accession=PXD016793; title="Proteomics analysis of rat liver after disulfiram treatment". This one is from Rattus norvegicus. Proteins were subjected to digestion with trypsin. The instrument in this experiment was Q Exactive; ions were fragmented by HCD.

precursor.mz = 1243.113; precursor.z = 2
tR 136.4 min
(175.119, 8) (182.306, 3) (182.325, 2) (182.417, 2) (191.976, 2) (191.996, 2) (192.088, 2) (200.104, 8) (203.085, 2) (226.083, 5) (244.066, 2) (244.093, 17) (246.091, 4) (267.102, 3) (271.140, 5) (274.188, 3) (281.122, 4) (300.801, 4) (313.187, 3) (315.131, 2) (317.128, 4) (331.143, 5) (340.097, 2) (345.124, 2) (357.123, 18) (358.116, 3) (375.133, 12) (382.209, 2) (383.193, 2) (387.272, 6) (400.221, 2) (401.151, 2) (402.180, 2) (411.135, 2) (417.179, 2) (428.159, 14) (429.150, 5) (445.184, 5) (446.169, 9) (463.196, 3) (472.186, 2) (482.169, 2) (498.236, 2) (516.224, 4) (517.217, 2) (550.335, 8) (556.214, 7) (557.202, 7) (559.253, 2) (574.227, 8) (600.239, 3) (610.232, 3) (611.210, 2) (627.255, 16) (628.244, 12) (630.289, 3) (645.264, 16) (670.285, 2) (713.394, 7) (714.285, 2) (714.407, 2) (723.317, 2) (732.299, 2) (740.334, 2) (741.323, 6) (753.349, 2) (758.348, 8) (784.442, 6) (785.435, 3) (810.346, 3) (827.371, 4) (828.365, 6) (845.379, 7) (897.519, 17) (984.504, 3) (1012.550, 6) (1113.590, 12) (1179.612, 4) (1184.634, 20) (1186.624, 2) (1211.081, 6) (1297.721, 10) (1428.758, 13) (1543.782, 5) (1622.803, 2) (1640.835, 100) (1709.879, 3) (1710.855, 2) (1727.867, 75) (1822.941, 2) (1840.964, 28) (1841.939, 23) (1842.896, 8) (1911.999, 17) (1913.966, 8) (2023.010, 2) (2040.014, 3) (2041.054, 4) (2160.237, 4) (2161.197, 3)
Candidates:
#1 ENMAQALSPDMLATDLAYYLVR [0.99]
Calculated monoisotopic mass: 2484.2029 Da; Explained intensity: 78%; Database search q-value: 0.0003; Organism: Rattus norvegicus
Ion assignments:
mz,ion
1640.84,y14
1727.87,y15
1840.96,y16
1184.63,y10
357.12,b3-H2O
1912.00,y17
244.09,b2
897.52,y7
645.26,b6
627.26,b6-H2O
428.16,b4-H2O
1428.76,y12
628.24,b6-NH3
375.13,b3
1113.59,y9
1297.72,y11
446.17,b4
175.12,y1
758.35,b7
200.10,int. AQ
550.34,y4
574.23,b5
557.20,b5-NH3
713.39,y5
556.21,b5-H2O
845.38,b8
387.27,y3
784.44,y6
828.37,b8-NH3
741.32,b7-NH3
1012.55,y8
429.15,b4-NH3
1543.78,y13
271.14,int. AQA
226.08,b2-H2O
331.14,int. MAQ
445.18,int. NMAQ
827.37,b8-H2O
317.13,int. NMA
246.09,int. NM
313.19,int. QAL
274.19,y2
1709.88,y15-H2O
1710.86,y15-NH3
402.18,int. MAQA
2023.01,y18-NH3
1822.94,y16-H2O
400.22,int. QALS
203.09,int. MA
1622.80,y14-H2O
740.33,b7-H2O